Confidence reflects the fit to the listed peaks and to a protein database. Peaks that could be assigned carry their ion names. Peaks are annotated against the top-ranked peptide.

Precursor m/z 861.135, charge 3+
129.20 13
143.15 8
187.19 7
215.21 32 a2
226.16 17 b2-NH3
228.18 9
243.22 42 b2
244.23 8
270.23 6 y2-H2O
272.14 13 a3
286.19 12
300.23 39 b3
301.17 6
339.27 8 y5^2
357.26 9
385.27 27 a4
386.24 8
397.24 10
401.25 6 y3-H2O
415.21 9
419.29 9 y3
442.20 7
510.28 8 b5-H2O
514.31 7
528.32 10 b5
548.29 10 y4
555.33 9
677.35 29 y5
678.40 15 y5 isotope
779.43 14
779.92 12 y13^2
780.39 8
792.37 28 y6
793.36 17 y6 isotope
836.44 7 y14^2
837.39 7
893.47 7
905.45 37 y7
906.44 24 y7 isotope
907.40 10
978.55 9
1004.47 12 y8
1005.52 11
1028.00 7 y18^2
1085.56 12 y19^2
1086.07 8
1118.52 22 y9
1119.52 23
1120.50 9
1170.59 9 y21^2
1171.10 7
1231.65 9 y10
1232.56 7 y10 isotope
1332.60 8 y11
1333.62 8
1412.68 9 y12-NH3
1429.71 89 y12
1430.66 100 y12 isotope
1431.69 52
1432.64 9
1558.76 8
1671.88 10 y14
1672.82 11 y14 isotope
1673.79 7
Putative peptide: LEGIDVGLINKPTLNVIDEEMLR, 99%
Elemental formula: C113H193N29O37S
Calculated mass: 2580.3833 Da
Explained intensity: 69%
Backbone bonds with an ion: 16 of 22
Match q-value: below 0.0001
Protein match: Transketolase-like (Tery_0721, Q118C1)
Protein's organism: Trichodesmium erythraeum
Neutral mass: 2580.383 Da
Residues the ladder does not order: L1-E2, V6-I9, M21-R23

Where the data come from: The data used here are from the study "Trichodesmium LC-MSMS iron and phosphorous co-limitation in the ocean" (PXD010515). Species sampled: Trichodesmium erythraeum IMS101. Conditions of this sample: strain: IMS101. The digestion used trypsin. Data were collected on Orbitrap Fusion. MS2 resolution: low (0.5 m/z tolerance).